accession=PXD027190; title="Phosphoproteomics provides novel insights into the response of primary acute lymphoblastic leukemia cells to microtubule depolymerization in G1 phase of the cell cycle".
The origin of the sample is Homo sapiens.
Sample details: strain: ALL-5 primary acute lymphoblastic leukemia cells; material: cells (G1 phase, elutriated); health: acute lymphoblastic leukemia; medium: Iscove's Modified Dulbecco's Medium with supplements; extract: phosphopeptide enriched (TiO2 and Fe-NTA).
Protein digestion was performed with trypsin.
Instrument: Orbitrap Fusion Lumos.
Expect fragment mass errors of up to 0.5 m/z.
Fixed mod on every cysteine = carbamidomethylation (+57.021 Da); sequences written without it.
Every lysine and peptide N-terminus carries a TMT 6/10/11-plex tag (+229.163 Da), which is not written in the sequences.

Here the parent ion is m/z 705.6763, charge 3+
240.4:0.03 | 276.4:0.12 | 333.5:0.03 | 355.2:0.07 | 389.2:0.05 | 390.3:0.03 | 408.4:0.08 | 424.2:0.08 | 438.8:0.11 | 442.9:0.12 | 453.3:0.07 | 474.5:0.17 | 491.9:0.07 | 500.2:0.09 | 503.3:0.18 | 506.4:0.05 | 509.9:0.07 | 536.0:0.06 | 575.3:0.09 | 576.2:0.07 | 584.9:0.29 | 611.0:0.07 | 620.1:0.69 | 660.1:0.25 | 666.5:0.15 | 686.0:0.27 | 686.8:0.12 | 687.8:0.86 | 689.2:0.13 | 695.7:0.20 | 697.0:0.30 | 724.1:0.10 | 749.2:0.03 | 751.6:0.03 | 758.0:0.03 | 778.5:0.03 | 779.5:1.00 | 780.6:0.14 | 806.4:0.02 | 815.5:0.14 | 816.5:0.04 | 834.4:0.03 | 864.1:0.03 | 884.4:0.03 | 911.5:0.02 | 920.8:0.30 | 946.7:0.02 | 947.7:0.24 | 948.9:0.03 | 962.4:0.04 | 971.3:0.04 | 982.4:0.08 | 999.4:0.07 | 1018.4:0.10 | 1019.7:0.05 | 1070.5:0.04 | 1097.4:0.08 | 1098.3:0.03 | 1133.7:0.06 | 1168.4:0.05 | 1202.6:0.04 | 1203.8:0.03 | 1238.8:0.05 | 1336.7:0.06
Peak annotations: 276.4 (y2 +TR), 389.2 (y3 +L), 503.3 (y4 +N), 815.5 (y7 +PSQ), 408.4 (y7++), 982.4 (y8 +S(ph)), 491.9 (y8++), 1097.4 (y9 +D), 1168.4 (y10 +A), 584.9 (y10++), 1336.7 (y12 +PA), 506.4 (b2 +YL), 666.5 (b3 +C), 779.5 (b4 +I), 438.8 (b5++ +P), 947.7 (b6 +A), 474.5 (b6++), 1018.4 (b7 +A), 1133.7 (b8 +D), 864.1 (b13++), 920.8 (b14++ +L), 971.3 (b15++ +T), 884.4 (y8-H3PO4), 442.9 (y8-H3PO4++), 999.4 (y9-H3PO4), 500.2 (y9-H3PO4++), 1070.5 (y10-H3PO4), 536.0 (y10-H3PO4++), 1238.8 (y12-H3PO4), 1202.6 (b9-H3PO4), 758.0 (b12-H3PO4++), 911.5 (b14-H2O++), 620.1 (y12-H3PO4++ or y11++), 660.1 (y12-H2O++ or y12-NH3++), 780.6 (b4 iso1), 816.5 (y7 iso1), 1098.3 (y9 iso1), 1203.8 (b9-H3PO4 iso1)
Call: YLCIPAADS(ph)PSQNLTR
Reliability: 95%
Modified residues: phosphorylation on S9 | Calculated monoisotopic mass: 2114.0070 Da | Matched intensity: 64% | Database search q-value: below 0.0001 | From protein: Dual specificity protein phosphatase 22 (DUSP22, Q9NRW4) | Position in protein: 50-65 | Observed mass: 2114.007 Da